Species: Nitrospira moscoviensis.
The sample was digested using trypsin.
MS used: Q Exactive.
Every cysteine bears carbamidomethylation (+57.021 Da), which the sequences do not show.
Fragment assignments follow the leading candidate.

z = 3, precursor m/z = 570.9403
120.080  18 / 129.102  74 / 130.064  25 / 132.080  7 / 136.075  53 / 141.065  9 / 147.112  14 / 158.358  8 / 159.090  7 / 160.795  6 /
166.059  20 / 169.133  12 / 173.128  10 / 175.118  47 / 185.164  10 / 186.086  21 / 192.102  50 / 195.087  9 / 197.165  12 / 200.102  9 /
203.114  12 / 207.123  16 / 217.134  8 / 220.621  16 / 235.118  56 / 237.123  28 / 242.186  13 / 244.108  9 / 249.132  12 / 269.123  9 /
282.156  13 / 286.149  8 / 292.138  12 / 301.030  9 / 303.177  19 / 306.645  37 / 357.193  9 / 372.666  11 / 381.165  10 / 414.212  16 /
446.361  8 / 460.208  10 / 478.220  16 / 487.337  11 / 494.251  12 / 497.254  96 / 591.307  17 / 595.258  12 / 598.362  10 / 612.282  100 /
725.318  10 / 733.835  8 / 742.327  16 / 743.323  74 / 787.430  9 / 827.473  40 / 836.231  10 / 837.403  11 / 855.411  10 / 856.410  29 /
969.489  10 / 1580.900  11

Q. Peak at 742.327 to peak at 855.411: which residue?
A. Delta = 113.084; match: leucine or isoleucine (L/I) (residue mass 113.084).

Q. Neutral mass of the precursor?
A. 1709.799 Da, which is the difference m/z − 1.00728 multiplied by 3.

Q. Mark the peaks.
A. 175.118 is y1; 303.177 is y2; 220.621 is y3++; 497.254 is y4; 249.132 is y4++; 612.282 is y5; 306.645 is y5++; 743.323 is y6; 856.410 is y7; 969.489 is y8; 742.327 is b6; 855.411 is b7; 286.149 is y2-NH3; 595.258 is y5-NH3; 837.403 is b7-H2O; 237.123 is a2; 195.087 is HG internal; 207.123 is PH-CO internal; 235.118 is PH internal; 244.108 is GW internal; 292.138 is PHG internal; 357.193 is GWI internal; 381.165 is HGW internal; 478.220 is PHGW internal; 494.251 is HGWI internal; 136.075 is imm. Y; 159.090 is imm. W

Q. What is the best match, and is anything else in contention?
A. YTPHGWILMN[Deamidated]GHQR (prob. 99%)

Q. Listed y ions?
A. y1, y2, y3, y4, y5, y6, y7 and y8.